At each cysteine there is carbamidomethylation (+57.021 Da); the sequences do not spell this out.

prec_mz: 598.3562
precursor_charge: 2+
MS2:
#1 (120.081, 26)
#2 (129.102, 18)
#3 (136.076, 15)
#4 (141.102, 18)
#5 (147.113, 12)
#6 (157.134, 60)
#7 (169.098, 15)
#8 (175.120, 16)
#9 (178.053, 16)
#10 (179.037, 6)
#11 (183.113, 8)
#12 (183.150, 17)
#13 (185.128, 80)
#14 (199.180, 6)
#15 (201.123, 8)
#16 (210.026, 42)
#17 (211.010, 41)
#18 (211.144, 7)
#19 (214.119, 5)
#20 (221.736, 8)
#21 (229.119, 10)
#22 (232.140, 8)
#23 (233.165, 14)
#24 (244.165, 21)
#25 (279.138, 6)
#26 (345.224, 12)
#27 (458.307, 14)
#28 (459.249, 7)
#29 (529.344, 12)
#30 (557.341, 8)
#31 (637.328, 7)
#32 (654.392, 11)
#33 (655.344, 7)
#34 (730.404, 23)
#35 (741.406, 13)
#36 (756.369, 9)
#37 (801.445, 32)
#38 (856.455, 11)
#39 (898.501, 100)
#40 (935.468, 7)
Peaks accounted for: 129.102 = y1-H2O+, 141.102 = int. PA-CO, 147.113 = y1+, 157.134 = a2+, 169.098 = int. PA, 183.113 = int. LS-H2O, 183.150 = int. LP-CO, 185.128 = b2+, 201.123 = int. LS, 211.144 = int. LP, 244.165 = y2+, 459.249 = y5+, 730.404 = y8+, 801.445 = y9+, 898.501 = y10+
Ranking:
- AILPAGTLSGAPK (prob. 99%)
Molecular formula: C54H94N14O16; Monoisotopic mass: 1194.6972 Da; Intensity explained: 56%; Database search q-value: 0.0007; Order taken from the database: A1-I2, G6-L8, S9-A11

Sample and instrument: The digest was prepared with trypsin. Data acquired on Orbitrap Fusion. Fragments with a clear isotope pattern were recalculated as singly charged ions.